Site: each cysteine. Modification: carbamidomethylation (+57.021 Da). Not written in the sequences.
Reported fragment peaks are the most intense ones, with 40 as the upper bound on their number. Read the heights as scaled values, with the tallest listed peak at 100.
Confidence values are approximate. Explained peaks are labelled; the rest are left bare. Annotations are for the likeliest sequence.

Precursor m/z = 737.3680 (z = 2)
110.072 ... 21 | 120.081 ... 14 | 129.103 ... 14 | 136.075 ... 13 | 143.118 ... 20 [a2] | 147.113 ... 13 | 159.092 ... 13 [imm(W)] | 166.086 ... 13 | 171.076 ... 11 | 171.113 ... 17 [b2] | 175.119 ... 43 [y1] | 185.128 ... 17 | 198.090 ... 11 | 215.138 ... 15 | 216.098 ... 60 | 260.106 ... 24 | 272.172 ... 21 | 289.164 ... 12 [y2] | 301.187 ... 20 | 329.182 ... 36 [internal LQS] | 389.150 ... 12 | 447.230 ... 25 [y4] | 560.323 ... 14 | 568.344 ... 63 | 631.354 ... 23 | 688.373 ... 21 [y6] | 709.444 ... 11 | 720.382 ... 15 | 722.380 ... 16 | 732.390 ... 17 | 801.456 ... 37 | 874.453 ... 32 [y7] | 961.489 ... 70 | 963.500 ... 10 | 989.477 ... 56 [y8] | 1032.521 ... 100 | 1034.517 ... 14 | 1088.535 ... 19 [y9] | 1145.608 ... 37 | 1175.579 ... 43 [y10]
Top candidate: GLQSVDWQIASNR
P(correct): 90%
Alternatives: none in contention
Mass error: -10.7 ppm; Matched intensity: 32%; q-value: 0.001; Protein: Protein-glutamine gamma-glutamyltransferase E (TGM3, A6QP57); Position in protein: 3-15; Taxon: Bos taurus; Precursor neutral mass: 1472.721 Da; Cleavage: one end was not made by the enzyme; Order not shown by the fragments: G1-L2, Q8-I9, A10-S11

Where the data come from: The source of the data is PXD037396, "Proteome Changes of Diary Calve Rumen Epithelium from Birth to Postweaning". Sample source (organism): Bos taurus. The sample: strain: Holstein; material: rumen epithelium. Digest: trypsin. The spectra come from Q Exactive HF, and fragmentation was by HCD.